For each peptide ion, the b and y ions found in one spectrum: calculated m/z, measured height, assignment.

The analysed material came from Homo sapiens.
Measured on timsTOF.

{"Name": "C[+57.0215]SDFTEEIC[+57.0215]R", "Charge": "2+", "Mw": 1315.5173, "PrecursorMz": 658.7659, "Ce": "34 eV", "peaks": [[363.097, 100, "b_3"], [335.150, 80, "y_2"], [807.367, 68, "y_6"], [954.435, 50, "y_7"], [448.234, 47, "y_3"], [740.256, 39, "b_6"], [577.276, 39, "y_4"], [1069.462, 36, "y_8"], [611.213, 28, "b_5"], [706.319, 22, "y_5"], [510.165, 21, "b_4"], [248.070, 20, "b_2"], [1156.494, 18, "y_9"]]}

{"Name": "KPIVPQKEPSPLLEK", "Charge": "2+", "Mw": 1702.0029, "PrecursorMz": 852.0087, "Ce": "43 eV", "peaks": [[389.239, 100, "y_3"], [1040.599, 90, "y_9"], [438.307, 66, "b_4"], [599.376, 66, "y_5"], [1314.778, 57, "b_12"], [686.408, 45, "y_6"], [1364.778, 34, "y_12"], [1265.710, 27, "y_11"], [535.360, 24, "b_5"]]}

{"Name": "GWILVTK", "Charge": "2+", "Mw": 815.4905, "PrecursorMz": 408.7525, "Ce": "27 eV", "peaks": [[347.229, 100, "y_3"], [248.160, 88, "y_2"], [573.397, 78, "y_5"], [244.108, 70, "b_2"], [460.313, 57, "y_4"]]}

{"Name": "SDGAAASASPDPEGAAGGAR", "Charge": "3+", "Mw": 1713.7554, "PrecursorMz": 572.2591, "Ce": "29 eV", "peaks": [[402.162, 100, "b_5"], [756.856, 95, "y_18^2+"], [621.789, 82, "y_14^2+"], [718.300, 71, "b_9"], [728.345, 44, "y_17^2+"]]}